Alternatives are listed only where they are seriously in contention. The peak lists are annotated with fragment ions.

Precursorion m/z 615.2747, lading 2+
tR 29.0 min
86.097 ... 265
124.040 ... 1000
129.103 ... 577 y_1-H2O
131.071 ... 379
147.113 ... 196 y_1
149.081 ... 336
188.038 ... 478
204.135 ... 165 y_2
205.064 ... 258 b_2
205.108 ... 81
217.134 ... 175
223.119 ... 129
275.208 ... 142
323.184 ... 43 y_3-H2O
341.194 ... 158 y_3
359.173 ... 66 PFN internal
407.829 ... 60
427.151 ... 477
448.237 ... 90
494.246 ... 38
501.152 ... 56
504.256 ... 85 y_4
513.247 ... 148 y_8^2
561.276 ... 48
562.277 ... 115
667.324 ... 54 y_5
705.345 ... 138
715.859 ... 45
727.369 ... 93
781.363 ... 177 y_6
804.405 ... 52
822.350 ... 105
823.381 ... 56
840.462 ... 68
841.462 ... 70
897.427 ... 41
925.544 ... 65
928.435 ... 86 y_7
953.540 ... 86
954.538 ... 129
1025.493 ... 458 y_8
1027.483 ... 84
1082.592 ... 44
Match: GM(ox)PFNYYHGK (confidence 99%)
Share of listed intensity explained: 33%
Protein match: 60S ribosomal protein L21 (PF3D7_1426000, Q8ILK3)
Measured neutral mass: 1228.535 Da
Order taken from the database: G1-M2

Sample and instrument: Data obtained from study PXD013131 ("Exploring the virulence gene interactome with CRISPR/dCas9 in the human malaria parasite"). The sample originates from Plasmodium falciparum 3D7. Conditions of this sample: strain: 3D7. The digestion used trypsin. These are HCD spectra acquired on Q Exactive HF-X.